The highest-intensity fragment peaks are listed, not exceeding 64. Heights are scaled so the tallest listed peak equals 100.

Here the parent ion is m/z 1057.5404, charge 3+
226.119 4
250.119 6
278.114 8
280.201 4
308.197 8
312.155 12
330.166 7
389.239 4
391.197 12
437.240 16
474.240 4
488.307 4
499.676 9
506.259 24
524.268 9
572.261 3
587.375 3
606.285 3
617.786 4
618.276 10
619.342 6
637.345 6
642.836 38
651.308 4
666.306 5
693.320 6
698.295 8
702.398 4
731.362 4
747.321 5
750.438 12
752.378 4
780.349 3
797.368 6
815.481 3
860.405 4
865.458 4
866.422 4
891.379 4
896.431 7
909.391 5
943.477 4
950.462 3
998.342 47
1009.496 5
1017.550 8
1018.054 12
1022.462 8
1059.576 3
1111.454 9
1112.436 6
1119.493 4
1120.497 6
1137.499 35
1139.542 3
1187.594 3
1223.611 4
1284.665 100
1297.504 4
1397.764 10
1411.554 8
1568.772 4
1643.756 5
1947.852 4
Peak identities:
* 250.119 = a2
* 278.114 = b2
* 308.197 = internal PPI
* 312.155 = internal SEL-18
* 330.166 = internal SEL
* 389.239 = y3
* 391.197 = b3
* 437.240 = internal PPIE
* 488.307 = y4
* 524.268 = internal PPIES
* 587.375 = y5
* 606.285 = b5
* 642.836 = y11^2
* 693.320 = b6
* 698.295 = internal PEDQID
* 702.398 = y6
* 780.349 = b7
* 815.481 = y7
* 891.379 = b8-18
* 909.391 = b8
* 1017.550 = y18^2
* 1018.054 = y18^2+i
* 1022.462 = b9
* 1119.493 = b10-18
* 1120.497 = b10-18+i
* 1137.499 = b10
* 1284.665 = y11
* 1397.764 = y12
* 1643.756 = b15-17
Peptide call: NYLSQSSELDPPIESLIPEDQIDVVLEK
Est. probability: 99%
Not ruled out: none
Modifications: none
Chemical formula: C140H224N32O51
Error: +2.4 ppm
Stretches of unproven order: N1-Y2, S4-Q5, P11-L16, P18-Q21, L26-K28

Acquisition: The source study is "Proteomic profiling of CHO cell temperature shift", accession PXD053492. Organism(s): Cricetulus griseus. Sample details: strain: CHO-K1 (monoclonal antibody producing); material: cells; medium: SFM-II; treatment: temperature shift to 31 °C. The digest was prepared with trypsin. The instrument was Orbitrap Eclipse, and the fragmentation method was HCD.